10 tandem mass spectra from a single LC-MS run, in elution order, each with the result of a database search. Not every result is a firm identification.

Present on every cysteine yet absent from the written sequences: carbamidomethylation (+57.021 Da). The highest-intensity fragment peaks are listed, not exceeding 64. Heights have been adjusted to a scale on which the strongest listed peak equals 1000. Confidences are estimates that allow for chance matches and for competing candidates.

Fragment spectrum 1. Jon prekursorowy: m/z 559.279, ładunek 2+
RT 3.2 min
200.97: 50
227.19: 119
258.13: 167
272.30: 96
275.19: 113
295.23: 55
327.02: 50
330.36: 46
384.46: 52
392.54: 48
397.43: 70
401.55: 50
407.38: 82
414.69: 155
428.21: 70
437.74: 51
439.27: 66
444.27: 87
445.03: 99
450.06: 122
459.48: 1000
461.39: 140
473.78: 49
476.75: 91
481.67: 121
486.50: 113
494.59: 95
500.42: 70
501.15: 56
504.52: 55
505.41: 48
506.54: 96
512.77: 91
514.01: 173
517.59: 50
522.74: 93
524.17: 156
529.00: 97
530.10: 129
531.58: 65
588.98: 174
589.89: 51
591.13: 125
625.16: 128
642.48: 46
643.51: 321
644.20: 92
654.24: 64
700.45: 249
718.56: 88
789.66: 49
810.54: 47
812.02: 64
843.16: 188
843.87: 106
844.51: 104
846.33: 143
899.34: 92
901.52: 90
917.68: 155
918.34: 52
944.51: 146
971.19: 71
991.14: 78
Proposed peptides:
1) AEAGAEKGEQK (0.99)
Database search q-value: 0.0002; From protein: Neurofilament medium polypeptide (NEFM, O77788); Position in protein: 704-714; Organism: Bos taurus
Ion assignments:
459.48,y(9)++
843.16,b(9)
258.13,y(2)-NH3
917.68,y(9)
846.33,y(8)
461.39,y(4)
275.19,y(2)
529.00,b(6)
272.30,b(3)
899.34,y(9)-H2O
718.56,y(6)
444.27,y(4)-NH3
501.15,a(6)
295.23,y(5)++
200.97,b(2)

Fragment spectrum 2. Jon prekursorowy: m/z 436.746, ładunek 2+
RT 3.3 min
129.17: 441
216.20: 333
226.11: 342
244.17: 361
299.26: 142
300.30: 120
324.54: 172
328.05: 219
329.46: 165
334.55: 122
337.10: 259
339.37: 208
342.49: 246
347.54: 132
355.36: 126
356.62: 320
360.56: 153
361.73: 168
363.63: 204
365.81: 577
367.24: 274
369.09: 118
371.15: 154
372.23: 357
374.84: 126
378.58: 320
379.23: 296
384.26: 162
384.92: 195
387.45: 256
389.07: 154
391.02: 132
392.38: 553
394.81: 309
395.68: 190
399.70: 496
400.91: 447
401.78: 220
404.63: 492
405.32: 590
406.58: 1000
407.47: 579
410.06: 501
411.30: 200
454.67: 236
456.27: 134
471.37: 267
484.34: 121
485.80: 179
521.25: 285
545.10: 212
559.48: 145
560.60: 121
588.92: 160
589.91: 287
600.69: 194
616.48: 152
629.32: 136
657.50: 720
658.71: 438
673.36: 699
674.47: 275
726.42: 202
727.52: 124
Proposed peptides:
1) QGTDVKPK (0.70)
2) SKPSAASPK (0.05)
Ion assignments for the first candidate:
129.17,y(1)-H2O
244.17,y(2)
372.23,y(3)
226.11,y(2)-H2O
471.37,y(4)
726.42,b(7)
629.32,b(6)
727.52,b(7) isotope

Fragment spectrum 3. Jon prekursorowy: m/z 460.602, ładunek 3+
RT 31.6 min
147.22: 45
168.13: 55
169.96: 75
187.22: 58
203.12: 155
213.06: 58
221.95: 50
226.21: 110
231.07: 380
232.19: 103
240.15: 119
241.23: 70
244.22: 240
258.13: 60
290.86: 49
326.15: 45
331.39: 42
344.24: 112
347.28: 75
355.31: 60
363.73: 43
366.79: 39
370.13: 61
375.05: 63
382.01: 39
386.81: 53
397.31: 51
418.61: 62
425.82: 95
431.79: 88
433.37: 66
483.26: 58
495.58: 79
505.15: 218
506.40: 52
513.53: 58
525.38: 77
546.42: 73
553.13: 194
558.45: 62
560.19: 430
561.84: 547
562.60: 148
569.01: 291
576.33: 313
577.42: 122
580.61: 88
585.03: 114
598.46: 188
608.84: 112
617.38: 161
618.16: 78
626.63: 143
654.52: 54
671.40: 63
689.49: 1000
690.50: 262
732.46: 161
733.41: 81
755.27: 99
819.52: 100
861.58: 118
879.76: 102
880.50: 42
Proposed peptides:
1) KEPAVEKPKEPK (0.99)
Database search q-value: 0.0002; From protein: Neurofilament heavy polypeptide (NEFH, A0AAA9TL86); Position in protein: 924-935; Organism: Bos taurus
Ion assignments:
561.84,y(10)++
560.19,b(10)-H2O++
569.01,b(10)++
244.22,y(2)
553.13,y(10)-H2O++
598.46,y(5)
617.38,b(11)++ or y(11)-H2O++
626.63,y(11)++
240.15,b(2)-H2O
861.58,b(8)-H2O
226.21,y(2)-H2O
879.76,b(8)
525.38,b(5)
258.13,b(2)
513.53,y(9)++
654.52,b(6)
147.22,y(1)
363.73,y(6)++

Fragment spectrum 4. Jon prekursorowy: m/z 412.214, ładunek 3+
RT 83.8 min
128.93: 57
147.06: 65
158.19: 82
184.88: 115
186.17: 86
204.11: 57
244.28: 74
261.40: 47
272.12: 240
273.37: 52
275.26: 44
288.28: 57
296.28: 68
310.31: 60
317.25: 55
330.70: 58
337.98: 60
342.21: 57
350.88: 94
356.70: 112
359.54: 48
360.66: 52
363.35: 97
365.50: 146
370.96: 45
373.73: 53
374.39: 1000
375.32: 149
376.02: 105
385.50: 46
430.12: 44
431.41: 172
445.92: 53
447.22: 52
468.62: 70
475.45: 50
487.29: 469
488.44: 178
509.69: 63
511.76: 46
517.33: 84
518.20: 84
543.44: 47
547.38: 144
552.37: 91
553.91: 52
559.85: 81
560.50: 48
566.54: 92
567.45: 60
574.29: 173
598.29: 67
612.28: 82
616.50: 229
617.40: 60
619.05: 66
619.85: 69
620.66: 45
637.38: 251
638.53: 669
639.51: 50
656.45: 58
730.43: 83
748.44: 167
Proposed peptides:
1) MRAEMELGLGK (0.99)
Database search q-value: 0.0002; From protein: hexokinase (HK1, A0A3Q1M0F0); Position in protein: 569-579; Organism: Bos taurus
Ion assignments:
374.39,y(4)
487.29,y(5)
616.50,y(6)
488.44,y(5) isotope
431.41,b(7)++
748.44,b(6)
375.32,y(4) isotope
552.37,y(10)++
186.17,y(2)-H2O
244.28,y(5)++
310.31,b(5)++
617.40,y(6) isotope
288.28,b(2)
317.25,y(3)

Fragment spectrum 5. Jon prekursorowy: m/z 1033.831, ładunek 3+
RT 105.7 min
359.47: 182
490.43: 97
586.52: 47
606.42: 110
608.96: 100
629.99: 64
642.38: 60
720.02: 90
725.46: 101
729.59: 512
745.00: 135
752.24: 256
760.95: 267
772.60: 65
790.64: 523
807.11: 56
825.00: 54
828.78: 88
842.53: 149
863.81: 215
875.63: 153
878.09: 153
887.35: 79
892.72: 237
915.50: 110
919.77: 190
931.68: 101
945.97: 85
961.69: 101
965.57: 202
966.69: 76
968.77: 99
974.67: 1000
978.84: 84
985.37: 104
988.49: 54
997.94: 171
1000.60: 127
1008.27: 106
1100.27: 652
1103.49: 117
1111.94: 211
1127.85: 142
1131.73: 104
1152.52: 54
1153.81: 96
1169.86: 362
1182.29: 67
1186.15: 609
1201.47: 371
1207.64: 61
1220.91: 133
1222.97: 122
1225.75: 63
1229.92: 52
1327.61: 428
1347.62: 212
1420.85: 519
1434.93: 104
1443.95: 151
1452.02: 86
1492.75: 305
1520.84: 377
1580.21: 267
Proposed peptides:
1) SYTTTGQDGLQPTAVSPTYSSDISPVSPSR (0.90)
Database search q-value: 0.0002; From protein: Synaptopodin (SYNPO, E1BA93); Position in protein: 862-891; Organism: Bos taurus
Ion assignments:
974.67,y(19)++
1186.15,b(23)++
790.64,y(15)++
729.59,y(7)
1327.61,b(26)++
1520.84,b(15)
1492.75,y(14)
760.95,b(15)++
752.24,b(15)-H2O++
359.47,y(3)
875.63,y(17)++
842.53,y(8)
1220.91,b(24)-H2O++
1131.73,y(11)
985.37,b(19)++
642.38,y(6)
1152.52,b(11)
1229.92,b(24)++

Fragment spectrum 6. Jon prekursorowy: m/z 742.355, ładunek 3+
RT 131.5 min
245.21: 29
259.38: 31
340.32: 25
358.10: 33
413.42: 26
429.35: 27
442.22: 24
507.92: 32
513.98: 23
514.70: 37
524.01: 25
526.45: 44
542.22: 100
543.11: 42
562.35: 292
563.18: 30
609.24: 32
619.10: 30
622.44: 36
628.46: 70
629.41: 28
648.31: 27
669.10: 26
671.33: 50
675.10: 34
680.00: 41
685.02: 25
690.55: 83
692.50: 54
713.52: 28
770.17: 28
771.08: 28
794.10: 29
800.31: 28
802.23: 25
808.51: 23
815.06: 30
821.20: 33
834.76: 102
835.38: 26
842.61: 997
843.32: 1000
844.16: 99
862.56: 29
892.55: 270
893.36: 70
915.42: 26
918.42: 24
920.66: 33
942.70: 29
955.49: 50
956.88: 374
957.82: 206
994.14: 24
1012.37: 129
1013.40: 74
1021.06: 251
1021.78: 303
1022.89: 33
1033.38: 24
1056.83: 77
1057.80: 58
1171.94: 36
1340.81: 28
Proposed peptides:
1) LAEEVPMDVASYLYTGDSHK (0.90)
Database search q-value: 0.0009; From protein: Metabotropic glycine receptor (GPR158, E1BBQ2); Position in protein: 74-93; Organism: Bos taurus
Ion assignments:
842.61,y(15)++
956.88,y(17)++
562.35,y(15)+++
1021.06,y(18)++
1012.37,y(18)-H2O++ or y(18)-NH3++
542.22,b(5)
794.10,y(14)++
1340.81,y(12)

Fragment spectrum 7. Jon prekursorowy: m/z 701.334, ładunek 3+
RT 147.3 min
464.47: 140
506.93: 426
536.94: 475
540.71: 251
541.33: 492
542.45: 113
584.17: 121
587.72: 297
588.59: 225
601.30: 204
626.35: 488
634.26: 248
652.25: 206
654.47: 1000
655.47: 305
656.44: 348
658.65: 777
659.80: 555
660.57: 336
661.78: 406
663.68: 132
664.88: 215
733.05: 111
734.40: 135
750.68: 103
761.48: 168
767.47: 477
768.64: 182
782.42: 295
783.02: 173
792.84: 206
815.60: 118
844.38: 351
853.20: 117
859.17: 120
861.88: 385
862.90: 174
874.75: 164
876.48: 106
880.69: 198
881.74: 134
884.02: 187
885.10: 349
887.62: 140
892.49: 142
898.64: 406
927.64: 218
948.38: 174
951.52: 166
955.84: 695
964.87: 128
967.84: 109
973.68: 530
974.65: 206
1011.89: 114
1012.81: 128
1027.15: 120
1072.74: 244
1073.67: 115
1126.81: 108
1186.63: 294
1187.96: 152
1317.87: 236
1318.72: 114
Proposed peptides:
1) EPDCFKDVVNMLLNHDR (0.99)
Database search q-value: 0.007; From protein: Glycogen phosphorylase, brain form (PYGB, Q3B7M9); Position in protein: 755-771; Organism: Bos taurus
Ion assignments:
654.47,y(5)
658.65,y(16)+++
541.33,y(4)
626.35,y(15)+++
767.47,y(6)
536.94,b(9)-H2O++
506.93,y(8)++
898.64,y(7)
655.47,y(5) isotope
1186.63,b(10)-H2O
768.64,y(6) isotope
892.49,b(7)
663.68,y(11)++
964.87,b(16)++
542.45,y(4) isotope

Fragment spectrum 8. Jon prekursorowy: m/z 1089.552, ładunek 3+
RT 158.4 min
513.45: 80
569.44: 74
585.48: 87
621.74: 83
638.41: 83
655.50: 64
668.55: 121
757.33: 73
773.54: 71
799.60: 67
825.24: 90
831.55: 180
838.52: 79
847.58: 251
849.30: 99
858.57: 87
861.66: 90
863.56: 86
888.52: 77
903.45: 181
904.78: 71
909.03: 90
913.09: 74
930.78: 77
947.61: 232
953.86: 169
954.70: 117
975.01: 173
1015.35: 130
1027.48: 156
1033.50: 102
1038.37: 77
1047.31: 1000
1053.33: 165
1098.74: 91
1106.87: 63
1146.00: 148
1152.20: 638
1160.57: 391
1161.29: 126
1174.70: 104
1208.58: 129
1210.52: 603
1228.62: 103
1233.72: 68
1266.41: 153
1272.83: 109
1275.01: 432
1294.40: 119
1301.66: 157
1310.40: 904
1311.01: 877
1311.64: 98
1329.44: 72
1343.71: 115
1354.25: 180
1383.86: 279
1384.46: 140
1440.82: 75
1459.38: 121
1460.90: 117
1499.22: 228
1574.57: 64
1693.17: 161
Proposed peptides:
1) GLTDNFAEVQVSVVDCPDLTKEPFTFPIK (0.90)
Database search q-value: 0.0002
Ion assignments:
1047.31,y(18)++
1310.40,y(23)++
1210.52,y(21)++
1275.01,y(22)++
1160.57,y(20)++
1383.86,y(24)++
947.61,b(9)
831.55,y(7)-H2O or b(8)-NH3
953.86,y(16)++
1343.71,b(13)-NH3
1174.70,b(11)
849.30,y(7)
1440.82,y(25)++
904.78,y(15)++
1233.72,a(12)
1574.57,b(15)
1106.87,y(9)

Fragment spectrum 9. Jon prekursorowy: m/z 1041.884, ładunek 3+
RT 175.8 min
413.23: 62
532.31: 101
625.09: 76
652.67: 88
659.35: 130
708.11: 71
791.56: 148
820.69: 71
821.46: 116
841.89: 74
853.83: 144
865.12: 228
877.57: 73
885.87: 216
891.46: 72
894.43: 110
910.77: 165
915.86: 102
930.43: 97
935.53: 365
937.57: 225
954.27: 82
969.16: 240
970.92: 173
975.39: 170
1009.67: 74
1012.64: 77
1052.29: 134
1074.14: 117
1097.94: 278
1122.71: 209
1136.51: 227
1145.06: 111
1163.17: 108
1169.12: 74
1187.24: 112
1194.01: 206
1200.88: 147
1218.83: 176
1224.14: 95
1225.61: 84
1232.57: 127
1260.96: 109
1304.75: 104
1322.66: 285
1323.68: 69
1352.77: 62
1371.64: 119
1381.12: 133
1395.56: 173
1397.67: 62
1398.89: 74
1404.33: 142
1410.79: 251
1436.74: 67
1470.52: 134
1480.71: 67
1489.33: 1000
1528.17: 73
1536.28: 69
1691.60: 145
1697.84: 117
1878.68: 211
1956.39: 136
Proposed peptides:
1) DVTDTTALITWSKPLAEIDSIELMYGIK (0.90)
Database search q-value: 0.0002; From protein: Tenascin (TNC, F1MRZ6); Position in protein: 813-840; Organism: Bos taurus
Ion assignments:
1489.33,b(27)++
1322.66,b(24)++
1097.94,y(19)++
1410.79,y(12)
865.12,y(23)+++
1136.51,b(21)++
1395.56,b(25)-H2O++
970.92,y(26)+++
910.77,y(16)++
1200.88,b(22)++
853.83,y(7)
1404.33,b(25)++
1956.39,b(18)
1304.75,b(12)
532.31,b(5)
930.43,b(9)
954.27,y(17)++
1480.71,b(27)-H2O++
413.23,b(4)-H2O

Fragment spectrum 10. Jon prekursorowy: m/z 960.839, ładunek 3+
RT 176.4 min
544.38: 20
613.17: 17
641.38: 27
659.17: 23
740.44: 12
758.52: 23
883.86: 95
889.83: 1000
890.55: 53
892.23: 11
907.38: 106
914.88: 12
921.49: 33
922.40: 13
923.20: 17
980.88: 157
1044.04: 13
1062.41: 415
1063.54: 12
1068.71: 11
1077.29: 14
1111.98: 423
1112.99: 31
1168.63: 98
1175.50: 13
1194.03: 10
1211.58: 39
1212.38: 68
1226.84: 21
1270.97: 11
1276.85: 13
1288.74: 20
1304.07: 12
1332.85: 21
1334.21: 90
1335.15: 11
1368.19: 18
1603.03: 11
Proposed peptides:
1) DVPFSIVYFPLFANLNELGRPASGEK (0.90)
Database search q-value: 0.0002; From protein: Mitochondrial glutamate carrier 1 (SLC25A22, Q08DK4); Position in protein: 197-222; Organism: Bos taurus
Ion assignments:
889.83,y(24)+++
1111.98,y(20)++
1062.41,y(19)++
980.88,y(18)++
907.38,y(17)++
883.86,y(24)-H2O+++ or y(24)-NH3+++
1211.58,y(22)++
921.49,b(8)
641.38,b(6)-H2O
758.52,b(7)
659.17,b(6)
922.40,b(8) isotope

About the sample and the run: Biological source: Bos taurus. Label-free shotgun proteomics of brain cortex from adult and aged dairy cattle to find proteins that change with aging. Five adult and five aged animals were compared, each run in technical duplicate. Sample details: material: brain cortex; health: healthy; treatment: adult (7-12 years). The proteins were cleaved with trypsin. Acquisition: CID on LTQ Orbitrap. Expect fragment mass errors of up to 0.5 m/z.